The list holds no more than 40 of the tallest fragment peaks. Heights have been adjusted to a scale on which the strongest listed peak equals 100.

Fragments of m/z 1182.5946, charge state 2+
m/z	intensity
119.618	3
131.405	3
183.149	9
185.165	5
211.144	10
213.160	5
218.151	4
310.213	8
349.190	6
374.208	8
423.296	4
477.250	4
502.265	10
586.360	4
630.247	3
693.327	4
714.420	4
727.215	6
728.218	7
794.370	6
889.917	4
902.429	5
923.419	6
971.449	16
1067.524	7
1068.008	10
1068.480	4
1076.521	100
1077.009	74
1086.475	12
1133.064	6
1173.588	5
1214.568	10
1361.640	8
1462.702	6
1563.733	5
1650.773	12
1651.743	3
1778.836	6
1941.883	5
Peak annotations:
183.15	int. LP-CO
185.17	a2
211.14	int. LP
213.16	b2
218.15	y2
310.21	b3
349.19	y3
374.21	int. PIY
423.30	b4
477.25	y4
502.27	int. PIYQ
586.36	b5
693.33	y6
714.42	b6
794.37	y7
889.92	y15^2
923.42	y8
971.45	y16^2
1067.52	y18-H2O^2
1068.01	y18-NH3^2
1068.48	y9-H2O
1076.52	y18^2
1086.48	y9
1133.06	y19^2
1173.59	parent-H2O^2
1214.57	y10
1361.64	y11
1462.70	y12
1563.73	y13
1650.77	y14
1778.84	y15
1941.88	y16
Putative peptide: VLPIYQSTTFKYETSEQMAK (prob. 99%)
Modifications: none
Elemental formula: C107H166N24O34S
Error: +1.2 ppm
Explained intensity: 75%
Bonds covered: 17 of 19
Protein match: O-acetylhomoserine/O-acetylserine sulfhydrylase (Amuc_0790, B2UQ89)
Residues: 29-48
Precursor neutral mass: 2363.175 Da

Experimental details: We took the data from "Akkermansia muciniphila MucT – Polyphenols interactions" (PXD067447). The sample was obtained from Akkermansia muciniphila ATCC BAA-835. Recorded for this sample: strain: MucT (ATCC BAA-835); material: cells; medium: basal medium; treatment: vehicle control; time: 12 h. Digestion protease: trypsin. Peptides were fragmented with HCD and the spectra were recorded on Orbitrap Exploris 480.